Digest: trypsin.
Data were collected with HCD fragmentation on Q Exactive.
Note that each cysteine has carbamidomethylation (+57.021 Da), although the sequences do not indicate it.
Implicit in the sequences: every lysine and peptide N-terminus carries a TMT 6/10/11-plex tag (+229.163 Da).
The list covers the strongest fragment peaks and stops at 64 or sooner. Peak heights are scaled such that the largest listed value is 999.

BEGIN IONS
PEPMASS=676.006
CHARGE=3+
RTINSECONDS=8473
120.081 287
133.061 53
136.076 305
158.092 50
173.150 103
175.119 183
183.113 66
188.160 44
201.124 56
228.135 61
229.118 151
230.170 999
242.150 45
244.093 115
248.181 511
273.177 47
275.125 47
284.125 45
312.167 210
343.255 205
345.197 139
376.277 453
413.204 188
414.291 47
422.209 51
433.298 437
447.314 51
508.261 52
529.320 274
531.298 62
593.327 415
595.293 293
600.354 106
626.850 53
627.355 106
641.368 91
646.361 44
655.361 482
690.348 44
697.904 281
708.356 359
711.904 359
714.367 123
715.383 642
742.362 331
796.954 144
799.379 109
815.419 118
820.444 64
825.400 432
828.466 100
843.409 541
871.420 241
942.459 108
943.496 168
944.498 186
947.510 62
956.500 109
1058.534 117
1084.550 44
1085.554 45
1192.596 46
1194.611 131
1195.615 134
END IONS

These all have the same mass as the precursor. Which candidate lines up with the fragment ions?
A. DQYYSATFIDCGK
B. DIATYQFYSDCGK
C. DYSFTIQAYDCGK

The answer is C, DYSFTIQAYDCGK.

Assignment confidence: confident
What each peak is: 120.081 is imm. F, 136.076 is imm. Y, 230.170 is intact tag, 345.197 is b1, 376.277 is y1, 433.298 is y2, 508.261 is b2, 593.327 is y3, 595.293 is b3, 690.348 is y4-H2O, 708.356 is y4, 714.367 is a4, 742.362 is b4, 815.419 is a5, 825.400 is b5-H2O, 843.409 is b5, 871.420 is y5, 942.459 is y6, 956.500 is b6, 1084.550 is b7, 1085.554 is b7 M+1